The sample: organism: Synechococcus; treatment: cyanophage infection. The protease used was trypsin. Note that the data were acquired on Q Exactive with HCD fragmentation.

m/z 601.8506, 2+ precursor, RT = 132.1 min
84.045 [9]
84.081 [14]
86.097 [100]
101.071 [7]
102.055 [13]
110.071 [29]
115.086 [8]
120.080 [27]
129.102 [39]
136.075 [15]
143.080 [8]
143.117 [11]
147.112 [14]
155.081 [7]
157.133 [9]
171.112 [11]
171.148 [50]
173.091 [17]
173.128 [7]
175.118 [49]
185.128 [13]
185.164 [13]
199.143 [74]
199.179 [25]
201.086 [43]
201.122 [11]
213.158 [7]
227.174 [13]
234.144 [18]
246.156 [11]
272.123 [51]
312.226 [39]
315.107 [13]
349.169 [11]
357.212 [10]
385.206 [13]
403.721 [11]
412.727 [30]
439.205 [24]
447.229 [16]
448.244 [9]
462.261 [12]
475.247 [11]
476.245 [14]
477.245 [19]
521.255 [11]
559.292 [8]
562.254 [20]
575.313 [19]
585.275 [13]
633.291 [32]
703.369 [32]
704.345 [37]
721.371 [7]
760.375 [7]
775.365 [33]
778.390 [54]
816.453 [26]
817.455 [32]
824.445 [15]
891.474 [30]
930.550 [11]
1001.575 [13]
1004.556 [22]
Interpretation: VVILGTVTAN[+0.9840]SK, 0.99
Chemical formula: C53H95N13O18
Share of listed intensity explained: 38%
Bond coverage: 8 of 11
Precursor neutral mass: 1201.687 Da
Residues whose order the peaks leave open: T6-V7, T8-A9
Marked peaks: y1 = 147.112, y2 = 234.144, y3 = 349.169, y5 = 521.255, y7 = 721.371, y8 = 778.390, y9 = 891.474, y10 = 1004.556, b2 = 199.143, b3 = 312.226, y1-H2O = 129.102, y7-NH3 = 704.345, y8-H2O = 760.375, a2 = 171.148, Imm-K-NH3 = 84.081, Imm-L/I = 86.097